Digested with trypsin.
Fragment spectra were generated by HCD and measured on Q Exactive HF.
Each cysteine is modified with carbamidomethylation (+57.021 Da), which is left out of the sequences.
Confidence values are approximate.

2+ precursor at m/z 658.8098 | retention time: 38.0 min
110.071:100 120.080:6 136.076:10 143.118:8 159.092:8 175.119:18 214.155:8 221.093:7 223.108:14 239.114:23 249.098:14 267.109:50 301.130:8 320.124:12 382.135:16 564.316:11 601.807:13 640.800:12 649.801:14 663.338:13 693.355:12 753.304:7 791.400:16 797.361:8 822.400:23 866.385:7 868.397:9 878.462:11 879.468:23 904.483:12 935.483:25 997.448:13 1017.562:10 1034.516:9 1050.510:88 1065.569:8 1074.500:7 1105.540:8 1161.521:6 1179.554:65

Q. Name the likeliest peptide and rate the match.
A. {"HEDIEELFER": 0.99}

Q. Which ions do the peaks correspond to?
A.
175.119 → y1
564.316 → y4
693.355 → y5
822.400 → y6
935.483 → y7
1050.510 → y8
1179.554 → y9
267.109 → b2
382.135 → b3
753.304 → b6
866.385 → b7
249.098 → b2-H2O
239.114 → a2
649.801 → parent-H2O++
110.071 → immonium H
120.080 → immonium F
Another precursor seems to contribute: WNLLQGQTTTR/2 at m/z 659.35, with b2 301.130, y6 663.338, y7 791.400, y8 904.483, y9 1017.562